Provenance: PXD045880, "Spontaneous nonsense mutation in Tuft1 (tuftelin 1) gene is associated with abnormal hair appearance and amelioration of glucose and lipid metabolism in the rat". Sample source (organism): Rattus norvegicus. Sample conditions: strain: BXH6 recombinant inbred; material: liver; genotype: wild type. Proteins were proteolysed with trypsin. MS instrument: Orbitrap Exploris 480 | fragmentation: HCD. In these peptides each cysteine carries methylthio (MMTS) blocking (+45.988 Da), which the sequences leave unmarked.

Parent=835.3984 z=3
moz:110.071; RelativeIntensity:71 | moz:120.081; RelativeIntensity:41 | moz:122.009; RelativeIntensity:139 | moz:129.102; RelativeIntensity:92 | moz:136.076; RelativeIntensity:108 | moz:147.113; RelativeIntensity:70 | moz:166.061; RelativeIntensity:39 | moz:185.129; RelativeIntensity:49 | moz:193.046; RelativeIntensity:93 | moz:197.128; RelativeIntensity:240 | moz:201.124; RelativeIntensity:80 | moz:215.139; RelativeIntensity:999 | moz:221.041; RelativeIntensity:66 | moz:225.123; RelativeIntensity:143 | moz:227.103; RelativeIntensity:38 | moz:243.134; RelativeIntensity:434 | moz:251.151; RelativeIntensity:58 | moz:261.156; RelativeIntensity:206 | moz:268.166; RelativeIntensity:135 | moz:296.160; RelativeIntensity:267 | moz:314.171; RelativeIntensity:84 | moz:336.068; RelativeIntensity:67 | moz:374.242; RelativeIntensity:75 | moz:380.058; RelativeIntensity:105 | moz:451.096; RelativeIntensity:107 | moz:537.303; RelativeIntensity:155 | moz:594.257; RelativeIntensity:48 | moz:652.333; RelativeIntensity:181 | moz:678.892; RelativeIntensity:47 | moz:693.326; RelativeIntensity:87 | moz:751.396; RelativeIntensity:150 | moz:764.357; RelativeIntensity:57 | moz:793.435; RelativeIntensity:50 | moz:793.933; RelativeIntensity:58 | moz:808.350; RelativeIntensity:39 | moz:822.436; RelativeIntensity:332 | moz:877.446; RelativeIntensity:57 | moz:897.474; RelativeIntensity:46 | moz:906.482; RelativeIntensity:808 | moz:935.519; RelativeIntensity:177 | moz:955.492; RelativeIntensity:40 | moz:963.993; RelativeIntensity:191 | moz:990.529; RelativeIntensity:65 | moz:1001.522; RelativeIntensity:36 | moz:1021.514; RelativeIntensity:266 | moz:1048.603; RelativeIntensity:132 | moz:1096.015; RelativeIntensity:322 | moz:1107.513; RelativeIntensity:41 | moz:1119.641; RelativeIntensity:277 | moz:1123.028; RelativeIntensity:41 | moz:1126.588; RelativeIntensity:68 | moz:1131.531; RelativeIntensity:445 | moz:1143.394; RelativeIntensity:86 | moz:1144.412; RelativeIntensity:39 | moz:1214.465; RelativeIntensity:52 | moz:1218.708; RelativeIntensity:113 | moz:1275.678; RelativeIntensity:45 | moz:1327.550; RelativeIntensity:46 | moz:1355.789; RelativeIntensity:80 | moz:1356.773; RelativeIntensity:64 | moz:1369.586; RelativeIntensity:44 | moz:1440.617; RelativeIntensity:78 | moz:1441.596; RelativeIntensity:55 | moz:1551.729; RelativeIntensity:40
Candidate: ELACDDPETEHVALIAVDYLNK (confident, 99%)
Molecular formula: C108H170N26O38S2
Mass error: +4.9 ppm
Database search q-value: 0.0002
Source protein: Alpha-2-HS-glycoprotein (Ahsg, P24090)
Protein positions: 29-50
Neutral mass: 2503.173 Da
Peak assignments: y1 +K = 147.113, y2 +N = 261.156, y3 +L = 374.242, y4 +Y = 537.303, y5 +D = 652.333, y6 +V = 751.396, y7 +A = 822.436, y8 +I = 935.519, y9 +L = 1048.603, y10 +A = 1119.641, y11 +V = 1218.708, y14(2+) +TEH = 793.435, y16(2+) +PE = 906.482, y17(2+) +D = 963.993, y18(2+) +D = 1021.514, y19(2+) +C = 1096.015, y20(2+) +A = 1131.531, b2 +EL = 243.134, b3 +A = 314.171, y1-18 = 129.102, y16-18(2+) = 897.474, y17-17(2+) = 955.492, b2-18 = 225.123, b3-18 = 296.160, a2 = 215.139, LA internal = 185.129, AC-28 internal = 193.046, AC internal = 221.041, PE internal = 227.103, ACD internal = 336.068, CDD internal = 380.058, ACDD internal = 451.096, PETEHV internal = 693.326, immonium H = 110.071, immonium Y = 136.076, y14(2+)+i = 793.933